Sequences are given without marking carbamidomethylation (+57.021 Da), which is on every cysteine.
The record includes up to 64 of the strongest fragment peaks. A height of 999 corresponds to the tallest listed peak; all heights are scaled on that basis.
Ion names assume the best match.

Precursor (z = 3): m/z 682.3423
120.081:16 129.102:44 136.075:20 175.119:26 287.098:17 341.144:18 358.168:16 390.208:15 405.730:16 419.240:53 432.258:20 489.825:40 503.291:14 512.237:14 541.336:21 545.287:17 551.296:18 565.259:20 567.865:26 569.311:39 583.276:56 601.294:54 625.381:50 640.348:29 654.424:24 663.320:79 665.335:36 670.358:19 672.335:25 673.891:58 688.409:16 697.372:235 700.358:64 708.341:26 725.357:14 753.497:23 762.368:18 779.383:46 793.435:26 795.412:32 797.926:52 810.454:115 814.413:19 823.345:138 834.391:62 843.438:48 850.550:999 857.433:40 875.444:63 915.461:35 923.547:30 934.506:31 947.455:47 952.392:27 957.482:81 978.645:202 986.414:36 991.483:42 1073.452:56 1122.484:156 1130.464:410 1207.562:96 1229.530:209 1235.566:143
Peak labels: 120.08 [immonium F]; 175.12 [y1]; 405.73 [y8^2+]; 432.26 [y4]; 551.30 [y5-H2O]; 569.31 [y5]; 640.35 [y6]; 697.37 [y7]; 793.44 [y8-NH3]; 797.93 [y15^2+]; 810.45 [y8]; 923.55 [y9]; 952.39 [b8]; 957.48 [y18^2+]; 1122.48 [b10]; 1235.57 [b11]
First choice: MGFN[+0.9840]DRETVALIGAHTVGR
Chance of being right: 0.90
Formula: C87H141N27O28S
Theoretical neutral mass: 2044.0160 Da
Precursor mass error: -5.3 ppm
Bonds covered: 10 of 18
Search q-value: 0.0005
From protein: Cytochrome c peroxidase, mitochondrial (PPAR00522_LOCUS15961, A0A7S0V7B4)
Observed mass: 2044.005 Da

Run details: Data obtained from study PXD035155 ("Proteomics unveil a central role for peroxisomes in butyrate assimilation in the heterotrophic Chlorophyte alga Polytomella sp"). Sample source (organism): Polytomella sp. SAG 198.80. Total cell proteins stacked in 12% SDS-PAGE, in-gel trypsin digestion; nanoLC-MS/MS on Ultimate 3000 RSLCnano with C18 column (80 min gradient) and Q Exactive HF; label-free MS1 quantification. Sample details: strain: SAG 198.80; material: cells; medium: HBP medium with butyrate (1 gC/L); time: exponential growth phase. The proteins had been digested by trypsin. The mass spectrometer was Q Exactive HF.